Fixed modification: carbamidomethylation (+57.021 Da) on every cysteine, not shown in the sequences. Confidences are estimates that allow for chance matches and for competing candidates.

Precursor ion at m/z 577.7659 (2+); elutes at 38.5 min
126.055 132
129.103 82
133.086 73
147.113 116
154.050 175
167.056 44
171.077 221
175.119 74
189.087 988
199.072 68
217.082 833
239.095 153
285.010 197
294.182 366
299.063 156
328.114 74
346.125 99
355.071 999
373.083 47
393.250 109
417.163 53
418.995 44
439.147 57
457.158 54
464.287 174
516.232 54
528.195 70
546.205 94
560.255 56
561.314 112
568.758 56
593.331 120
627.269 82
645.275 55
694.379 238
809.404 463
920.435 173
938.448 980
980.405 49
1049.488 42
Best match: SQ(deam)EDTEAVFK
Reliability: 0.99
Elemental formula: C49H75N11O21
Protein: U3 small nucleolar RNA-associated protein 6 homolog (UTP6, Q9NYH9)
Residues: 453-462
Taxon: Homo sapiens
Precursor neutral mass: 1153.517 Da
Marked peaks: y1+ 147.113 | y2+ 294.182 | y3+ 393.250 | y4+ 464.287 | y5+ 593.331 | y6+ 694.379 | y7+ 809.404 | y8+ 938.448 | b2+ 217.082 | b3+ 346.125 | y1-H2O+ 129.103 | y8-H2O+ 920.435 | y9-H2O+ 1049.488 | b2-H2O+ 199.072 | b3-H2O+ 328.114 | a2+ 189.087 | precursor-H2O++ 568.758 | int(DTEA) 417.163

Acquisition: The sample originates from Homo sapiens. Enzymatic digestion was performed using trypsin. Ion dissociation was performed by HCD.